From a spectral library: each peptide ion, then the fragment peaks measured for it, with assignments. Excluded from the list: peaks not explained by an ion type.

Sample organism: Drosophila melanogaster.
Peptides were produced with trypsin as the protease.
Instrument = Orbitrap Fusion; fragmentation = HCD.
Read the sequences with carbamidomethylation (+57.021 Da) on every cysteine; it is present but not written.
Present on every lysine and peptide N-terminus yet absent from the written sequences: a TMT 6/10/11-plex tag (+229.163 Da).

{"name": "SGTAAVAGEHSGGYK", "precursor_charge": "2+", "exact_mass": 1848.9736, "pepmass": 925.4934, "MZ": [1474.708, 1446.706, 1375.719, 1311.642, 1304.680, 1254.618, 1233.635, 1197.602, 1169.609, 1134.571, 1116.561, 1110.572, 1082.574, 1063.537, 1006.514, 973.514, 945.518, 916.488, 877.471, 844.472, 787.449, 740.412, 716.413, 688.419, 656.325, 653.381, 617.345, 596.361, 589.349, 567.791, 546.308, 539.339, 518.314, 475.270, 457.259, 447.277, 395.167, 376.275, 374.222, 317.201, 289.206, 230.169, 110.071], "I": [6, 10, 10, 13, 21, 6, 22, 16, 7, 79, 5, 21, 12, 47, 10, 58, 16, 37, 62, 22, 33, 71, 71, 12, 8, 53, 100, 18, 12, 6, 56, 18, 18, 35, 5, 14, 7, 35, 8, 16, 7, 98, 15], "ann": ["b14", "a14", "y12", "b13", "y11", "b12", "y10", "b11", "a11", "y9", "y9-H2O", "b10", "a10", "y8", "y7", "b9", "a9", "precursor-H2O^2", "y6", "b8", "b7", "y5", "b6", "a6", "b13^2", "y4", "b5", "y3", "a5", "y9^2", "b4", "y2", "a4", "b3", "b3-H2O", "a3", "internal AGEH", "y1", "b2", "b1", "a1", "intact tag", "H immonium"]}
Estimated probability: 99%

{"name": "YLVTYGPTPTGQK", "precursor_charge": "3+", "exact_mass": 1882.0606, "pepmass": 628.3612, "MZ": [926.519, 869.497, 851.486, 841.503, 759.455, 741.447, 706.434, 688.424, 678.437, 662.402, 605.385, 577.388, 561.356, 506.317, 504.333, 478.322, 393.232, 380.232, 376.276, 256.129, 238.118, 230.170, 199.107, 181.097, 171.113, 155.081, 136.075], "I": [26, 14, 12, 10, 69, 10, 65, 31, 10, 46, 54, 11, 61, 66, 18, 9, 63, 14, 56, 19, 10, 100, 25, 21, 74, 30, 75], "ann": ["b6", "b5", "b5-H2O", "a5", "y5", "y5-H2O", "b4", "b4-H2O", "a4", "y4", "b3", "a3", "y3", "b2", "y2", "a2", "b1", "y5^2", "y1", "internal GPT", "internal GPT-H2O", "intact tag", "internal PT", "internal PT-H2O", "internal PT-CO", "internal GP", "Y immonium"]}
Estimated probability: 99%

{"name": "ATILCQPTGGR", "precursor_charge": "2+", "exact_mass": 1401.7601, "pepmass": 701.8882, "MZ": [1102.566, 1001.517, 916.509, 888.512, 888.435, 788.454, 775.352, 760.459, 758.319, 628.422, 515.338, 487.343, 487.262, 470.235, 402.253, 301.207, 273.212, 230.169, 175.119, 158.092, 133.043], "I": [17, 14, 7, 9, 15, 16, 12, 8, 5, 32, 37, 8, 15, 12, 20, 17, 13, 100, 22, 8, 6], "ann": ["y10", "y9", "b6", "a6", "y8", "b5", "y7", "a5", "y7-NH3", "b4", "b3", "a3", "y5", "y5-NH3", "b2", "b1", "a1", "intact tag", "y1", "y1-NH3", "C(cam) immonium"]}
Estimated probability: 99%